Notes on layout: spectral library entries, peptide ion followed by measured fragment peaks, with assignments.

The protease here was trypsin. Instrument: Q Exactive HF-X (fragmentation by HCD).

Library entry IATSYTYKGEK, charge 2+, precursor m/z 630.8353
101.073 125
127.088 69
129.104 536 "y_1-H2O"
130.088 179 "y_1-NH3"
136.078 189 "Y immonium"
138.057 167
145.099 212 "int(AT-CO)"
147.115 442 "y_1"
157.136 876 "a_2"
160.045 85
168.068 72
173.094 227 "int(AT)"
185.131 980 "b_2"
189.090 102 "int(TS)"
201.126 90
210.028 551
218.063 82
230.080 148
236.044 338
258.150 77 "y_2-H2O"
260.044 76
262.145 103
268.016 280
286.180 193 "b_3"
292.168 77 "int(YK)"
300.954 137
319.165 168
326.113 72
333.182 179 "y_3"
334.143 125
337.191 69
344.123 104
355.203 109 "b_4-H2O"
406.198 115
417.496 96
417.552 84
422.171 68
428.178 205
429.288 133
430.292 260
440.182 82
444.731 100 "y_7(2+)"
445.211 69
453.176 186
458.266 126
461.278 168 "y_4"
462.712 82
463.221 390
469.167 72
471.711 85
474.274 103
488.246 169 "y_8(2+)"
529.771 241 "y_9-H2O(2+)"
536.241 166
538.774 794 "y_9(2+)"
543.763 70
551.219 79
552.245 69
559.234 150
559.732 262
565.287 273 "y_10-H2O(2+)"
568.233 138
568.733 274
572.249 71
574.292 486 "y_10(2+)"
577.247 172
577.741 149
580.211 140
581.747 89
586.257 122
586.750 82
590.254 172
592.264 183
598.205 236
599.239 73
603.317 86
613.317 129
616.222 132
621.832 377 "parent-H2O(2+)"
622.321 143 "parent-NH3(2+)"
624.342 169 "y_5"
670.269 102
671.282 70
697.284 70
715.292 297
725.395 509 "y_6"
732.358 73
829.376 75
847.381 90
888.457 479 "y_7"
930.427 89
957.489 72 "y_8-H2O"
961.440 234
975.486 618 "y_8"
1058.516 99 "y_9-H2O"
1076.538 1000 "y_9"
1089.489 75
1114.550 68 "b_10"
1129.549 104
1147.572 382 "y_10"
Confidence in the match: almost certain, 99%